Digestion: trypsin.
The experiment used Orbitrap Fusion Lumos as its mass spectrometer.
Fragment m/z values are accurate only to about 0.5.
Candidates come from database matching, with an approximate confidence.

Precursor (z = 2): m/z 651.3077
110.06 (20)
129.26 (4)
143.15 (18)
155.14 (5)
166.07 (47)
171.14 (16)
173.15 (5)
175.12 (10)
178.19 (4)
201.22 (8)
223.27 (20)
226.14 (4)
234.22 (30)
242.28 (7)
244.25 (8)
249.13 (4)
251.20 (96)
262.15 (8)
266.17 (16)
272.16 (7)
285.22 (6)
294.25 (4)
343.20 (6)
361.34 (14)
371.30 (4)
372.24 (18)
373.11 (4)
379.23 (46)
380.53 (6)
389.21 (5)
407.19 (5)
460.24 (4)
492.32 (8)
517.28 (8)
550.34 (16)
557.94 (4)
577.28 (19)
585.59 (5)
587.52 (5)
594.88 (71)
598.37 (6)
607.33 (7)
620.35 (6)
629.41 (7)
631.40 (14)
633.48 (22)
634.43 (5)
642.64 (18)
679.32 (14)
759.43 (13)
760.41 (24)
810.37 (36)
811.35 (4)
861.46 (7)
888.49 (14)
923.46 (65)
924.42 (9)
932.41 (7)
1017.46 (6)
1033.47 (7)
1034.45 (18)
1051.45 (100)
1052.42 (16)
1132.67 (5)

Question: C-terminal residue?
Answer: R = arginine.

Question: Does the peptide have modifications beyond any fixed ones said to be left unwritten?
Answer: Yes, namely carbamidomethylation on C8.

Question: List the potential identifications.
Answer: IHQLMENC(cam)TR
ID confidence: 0.99
Lower-ranked matches: n/a

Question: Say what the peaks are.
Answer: 110.06 immonium H, 175.12 y1, 223.27 a2, 251.20 b2, 361.34 b3-H2O, 379.23 b3, 492.32 b4, 517.28 y8-H2O++, 550.34 y4, 594.88 y9++, 642.64 parent-H2O++, 679.32 y5, 810.37 y6, 811.35 y6 iso1, 923.46 y7, 924.42 y7 iso1, 1033.47 y8-H2O, 1034.45 y8-NH3, 1051.45 y8, 1052.42 y8 iso1

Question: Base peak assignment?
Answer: The ion y8 gives the peak at m/z 1051.45; it corresponds to the last 8 residues (QLMENCTR), charge 1+.

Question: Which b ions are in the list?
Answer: b2, b3 and b4.

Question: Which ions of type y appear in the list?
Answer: y1, y4, y5, y6, y7, y8 and y9.

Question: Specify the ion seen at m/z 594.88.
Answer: The peak at m/z 594.88 comes from y9++, that is, the last 9 residues (HQLMENCTR), charge 2+.